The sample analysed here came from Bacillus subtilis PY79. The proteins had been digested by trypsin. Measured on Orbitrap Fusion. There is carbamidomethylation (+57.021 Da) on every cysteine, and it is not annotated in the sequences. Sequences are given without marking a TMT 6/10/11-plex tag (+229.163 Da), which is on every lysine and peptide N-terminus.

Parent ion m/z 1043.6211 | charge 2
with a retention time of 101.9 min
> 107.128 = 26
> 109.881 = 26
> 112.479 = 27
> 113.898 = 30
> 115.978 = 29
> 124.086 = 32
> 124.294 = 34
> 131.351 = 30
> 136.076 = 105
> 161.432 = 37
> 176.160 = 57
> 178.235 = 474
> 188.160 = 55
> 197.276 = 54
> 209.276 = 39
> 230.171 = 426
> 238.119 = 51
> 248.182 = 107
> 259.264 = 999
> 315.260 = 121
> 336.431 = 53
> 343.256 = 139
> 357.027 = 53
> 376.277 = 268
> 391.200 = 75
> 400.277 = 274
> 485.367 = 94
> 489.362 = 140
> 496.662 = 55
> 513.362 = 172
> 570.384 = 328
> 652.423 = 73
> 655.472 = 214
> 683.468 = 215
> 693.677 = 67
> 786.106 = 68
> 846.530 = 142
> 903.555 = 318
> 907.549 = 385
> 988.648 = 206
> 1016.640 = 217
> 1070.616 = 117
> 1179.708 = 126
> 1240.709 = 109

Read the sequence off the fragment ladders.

Precursor record: m/z 1043.6211 | charge 2+ | neutral mass 2085.228 Da.

y series, C-terminal residue first, counted from water plus a proton (19.018):
y1 376.277: +357.259 = K(+229.16)
y2 489.362: +113.085 = L/I
y3 652.423: +163.061 = Y
y? 907.549: +255.126 = a gap that this step does not resolve
y? 1070.616: +163.067 = Y
y? 1240.709: +170.093 = a gap, perhaps A + V, or G + L/I
From the final y ion to the whole peptide (MH+): 845.53 = a gap that this step does not resolve

We read the b series from the N-terminus, starting from a proton (1.007):
b1 343.256: +342.249 = L/I with the terminal +229.16
b2 400.277: +57.021 = G
b3 513.362: +113.085 = L/I
b4 570.384: +57.022 = G
b5 683.468: +113.084 = L/I
b6 846.530: +163.062 = Y
b7 903.555: +57.025 = G
b8 1016.640: +113.085 = L/I
b9 1179.708: +163.068 = Y

From these steps alone: LGLGLYGLY{255.126}YLK. L stands for leucine or isoleucine, which have the same mass.

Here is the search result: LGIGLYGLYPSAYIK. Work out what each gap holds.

255.126: PSA, 255.122 by calculation
The peptide's calculated mass is 2085.228 Da.

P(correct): 99%
Annotated peaks: 376.277 = y1 +K | 489.362 = y2 +I | 652.423 = y3 +Y | 907.549 = y6 +PSA | 1070.616 = y7 +Y | 1240.709 = y9 +GL | 343.256 = b1 +L | 400.277 = b2 +G | 513.362 = b3 +I | 570.384 = b4 +G | 683.468 = b5 +L | 846.530 = b6 +Y | 903.555 = b7 +G | 1016.640 = b8 +L | 1179.708 = b9 +Y | 315.260 = a1 | 485.367 = a3 | 655.472 = a5 | 988.648 = a8 | 391.200 = GLYG internal | 136.076 = Y immonium | 230.171 = intact tag